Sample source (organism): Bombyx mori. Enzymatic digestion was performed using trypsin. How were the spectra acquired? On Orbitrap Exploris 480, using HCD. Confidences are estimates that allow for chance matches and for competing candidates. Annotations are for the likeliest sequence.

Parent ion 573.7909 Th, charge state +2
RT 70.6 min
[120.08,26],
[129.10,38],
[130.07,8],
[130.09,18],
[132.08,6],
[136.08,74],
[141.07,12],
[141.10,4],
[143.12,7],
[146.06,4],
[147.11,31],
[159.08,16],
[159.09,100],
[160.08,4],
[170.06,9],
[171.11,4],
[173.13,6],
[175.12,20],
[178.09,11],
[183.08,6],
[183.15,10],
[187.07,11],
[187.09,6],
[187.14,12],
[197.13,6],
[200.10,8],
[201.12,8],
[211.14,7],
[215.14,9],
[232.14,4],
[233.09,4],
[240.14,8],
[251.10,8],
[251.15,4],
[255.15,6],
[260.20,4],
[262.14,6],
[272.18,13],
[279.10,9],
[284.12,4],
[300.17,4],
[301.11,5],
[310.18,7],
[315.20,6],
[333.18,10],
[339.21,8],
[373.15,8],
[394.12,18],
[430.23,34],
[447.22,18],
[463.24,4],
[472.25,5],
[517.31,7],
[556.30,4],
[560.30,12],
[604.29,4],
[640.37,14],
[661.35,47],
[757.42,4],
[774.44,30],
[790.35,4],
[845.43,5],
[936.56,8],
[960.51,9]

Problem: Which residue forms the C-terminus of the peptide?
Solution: Lysine, K.

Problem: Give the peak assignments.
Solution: 147.11 -> y1, 333.18 -> y3, 447.22 -> y4, 560.30 -> y5, 661.35 -> y6, 774.44 -> y7, 960.51 -> y8, 187.07 -> b2, 373.15 -> b3, 129.10 -> y1-H2O, 130.09 -> y1-NH3, 472.25 -> y8-NH3++, 159.08 -> a2, 301.11 -> internal-NGE, 159.09 -> imm W

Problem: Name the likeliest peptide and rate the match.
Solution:
- GEWLTINGEK, 90%

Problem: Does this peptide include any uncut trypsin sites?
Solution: No, none.

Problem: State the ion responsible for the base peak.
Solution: The identity of the m/z 159.09 peak is imm W: the immonium ion of tryptophan.

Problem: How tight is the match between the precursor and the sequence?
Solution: The calculated m/z is 573.7931, so the error is -3.9 ppm.

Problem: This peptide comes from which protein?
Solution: C-type lectin domain-containing protein (A0A8R2AJ94), residues 245 to 254; it is shared, with other genes numbering 1.